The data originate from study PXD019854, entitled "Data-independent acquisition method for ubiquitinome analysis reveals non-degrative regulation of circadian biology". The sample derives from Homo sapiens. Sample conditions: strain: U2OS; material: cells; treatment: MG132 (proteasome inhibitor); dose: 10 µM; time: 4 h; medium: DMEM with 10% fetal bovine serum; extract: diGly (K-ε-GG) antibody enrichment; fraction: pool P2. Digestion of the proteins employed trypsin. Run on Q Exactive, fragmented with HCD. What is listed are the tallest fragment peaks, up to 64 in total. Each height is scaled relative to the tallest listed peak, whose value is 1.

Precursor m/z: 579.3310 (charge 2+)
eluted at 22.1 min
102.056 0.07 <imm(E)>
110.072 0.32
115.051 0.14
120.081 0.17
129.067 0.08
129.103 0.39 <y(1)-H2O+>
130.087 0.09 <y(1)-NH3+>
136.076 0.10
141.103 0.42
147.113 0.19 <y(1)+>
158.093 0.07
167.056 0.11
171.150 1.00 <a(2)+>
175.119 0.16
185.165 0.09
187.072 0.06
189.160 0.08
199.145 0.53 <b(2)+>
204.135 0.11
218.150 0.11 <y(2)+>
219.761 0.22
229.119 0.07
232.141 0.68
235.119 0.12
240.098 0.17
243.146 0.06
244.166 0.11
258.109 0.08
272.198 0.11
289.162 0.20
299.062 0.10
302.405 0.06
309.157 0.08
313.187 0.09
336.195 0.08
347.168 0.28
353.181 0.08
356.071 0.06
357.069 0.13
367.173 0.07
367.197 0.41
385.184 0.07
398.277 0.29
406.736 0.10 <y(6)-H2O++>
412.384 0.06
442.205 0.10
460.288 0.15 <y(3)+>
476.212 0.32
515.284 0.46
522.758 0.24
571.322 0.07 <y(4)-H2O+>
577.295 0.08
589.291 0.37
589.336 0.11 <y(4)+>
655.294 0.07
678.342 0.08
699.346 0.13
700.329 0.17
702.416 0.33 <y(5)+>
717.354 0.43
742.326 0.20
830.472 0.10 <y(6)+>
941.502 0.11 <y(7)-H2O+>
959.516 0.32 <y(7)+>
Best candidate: VVEQLEK[GG]AK (very strong, 99%)
Modifications: a diglycine remnant of ubiquitin on K7
Molecular formula: C50H88N14O17
Theoretical neutral mass: 1156.6452 Da
Explained intensity: 31%
Backbone bonds with an ion: 7 of 8
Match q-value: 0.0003
Protein match: Dipeptidyl peptidase 3 (DPP3, Q9NY33)
Protein positions: 258-266
Precursor neutral mass: 1156.647 Da